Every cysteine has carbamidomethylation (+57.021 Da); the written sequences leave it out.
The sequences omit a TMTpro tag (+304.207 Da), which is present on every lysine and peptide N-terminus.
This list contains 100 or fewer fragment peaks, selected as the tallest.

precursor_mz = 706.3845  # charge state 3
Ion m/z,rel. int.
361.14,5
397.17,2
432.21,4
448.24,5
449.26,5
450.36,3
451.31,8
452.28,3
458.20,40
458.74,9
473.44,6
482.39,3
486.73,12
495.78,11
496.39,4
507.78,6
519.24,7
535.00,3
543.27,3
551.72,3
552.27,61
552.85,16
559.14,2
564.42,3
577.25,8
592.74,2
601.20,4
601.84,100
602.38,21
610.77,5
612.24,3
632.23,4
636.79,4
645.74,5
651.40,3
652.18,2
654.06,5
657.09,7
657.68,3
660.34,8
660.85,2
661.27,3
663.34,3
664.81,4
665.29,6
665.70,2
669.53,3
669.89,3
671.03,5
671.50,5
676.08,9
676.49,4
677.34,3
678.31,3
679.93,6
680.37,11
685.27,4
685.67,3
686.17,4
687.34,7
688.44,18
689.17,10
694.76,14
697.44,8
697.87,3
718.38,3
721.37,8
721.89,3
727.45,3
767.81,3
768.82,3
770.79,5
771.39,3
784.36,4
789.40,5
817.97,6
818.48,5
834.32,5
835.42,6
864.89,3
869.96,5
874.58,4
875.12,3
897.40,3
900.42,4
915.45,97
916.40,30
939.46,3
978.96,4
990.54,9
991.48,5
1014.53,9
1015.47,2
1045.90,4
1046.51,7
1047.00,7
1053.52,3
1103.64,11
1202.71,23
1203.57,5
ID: LGGLDTELVPGELSAGER
Probability correct: 99%
Modified residues: only the fixed ones; Molecular formula: C85[13C]7H154N22[15N]2O32; Theoretical neutral mass: 2116.1337 Da; Precursor mass error: -0.9 ppm; Share of listed intensity explained: 51%; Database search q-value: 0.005; Organism: Streptomyces formicae; Stretches of unproven order: L1-E7, G11-L13, G16-R18
Labelled peaks:
361.14 → y3+
432.21 → y4+
458.20 → y9++
495.78 → b7++
507.78 → y10++
519.24 → y5+
552.27 → b8++
601.84 → b9++
818.48 → y8+
915.45 → y9+
916.40 → y9+ isotope
990.54 → b7+
991.48 → b7+ isotope
1014.53 → y10+
1015.47 → y10+ isotope
1103.64 → b8+
1202.71 → b9+
1203.57 → b9+ isotope

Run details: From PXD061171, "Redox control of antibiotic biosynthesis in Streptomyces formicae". The specimen is from Streptomyces formicae. The study examines how the formicamycin biosynthetic gene cluster in Streptomyces formicae is regulated by its pathway-specific regulators, including the redox-sensitive MarR-family repressor ForJ. Whole-cell proteomics compared wild type with a forJ deletion mutant grown on solid medium, using TMT16plex multiplexing with high-pH reversed-phase fractionation. Recorded for this sample: material: whole-cell biomass; medium: SFM agar; time: 5 days growth. enzyme=trypsin. MS/MS on Orbitrap Eclipse, fragmentation by CID. Fragment tolerance: 0.5 m/z.